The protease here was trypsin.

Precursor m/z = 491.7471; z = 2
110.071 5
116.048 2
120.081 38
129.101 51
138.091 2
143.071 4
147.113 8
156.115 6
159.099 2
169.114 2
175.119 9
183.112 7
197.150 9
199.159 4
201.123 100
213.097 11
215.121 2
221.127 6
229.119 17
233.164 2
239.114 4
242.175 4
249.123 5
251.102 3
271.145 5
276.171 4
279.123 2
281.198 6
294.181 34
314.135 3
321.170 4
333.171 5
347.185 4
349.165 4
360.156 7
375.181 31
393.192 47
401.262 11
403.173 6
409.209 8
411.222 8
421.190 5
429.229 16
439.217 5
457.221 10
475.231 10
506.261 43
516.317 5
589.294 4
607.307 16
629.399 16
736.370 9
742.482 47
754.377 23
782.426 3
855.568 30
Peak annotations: 147.113: y_1 +K, 294.181: y_2 +F, 409.209: y_3 +D, 506.261: y_4 +P, 607.307: y_5 +T, 754.377: y_6 +F, 229.119: b_2 +DL, 129.101: y_1-H2O, 276.171: y_2-H2O, 589.294: y_5-H2O, 736.370: y_6-H2O, 201.123: a_2, 221.127: internal FT-CO, 249.123: internal FT, 314.135: internal TPD, 360.156: internal PDF, 120.081: F immonium
Putative peptide: DLFTPDFK
Confidence: very high
Mods: none; Chemical formula: C47H67N9O14; Monoisotopic mass: 981.4807 Da; Matched intensity: 51%; Backbone bonds with an ion: 6 of 7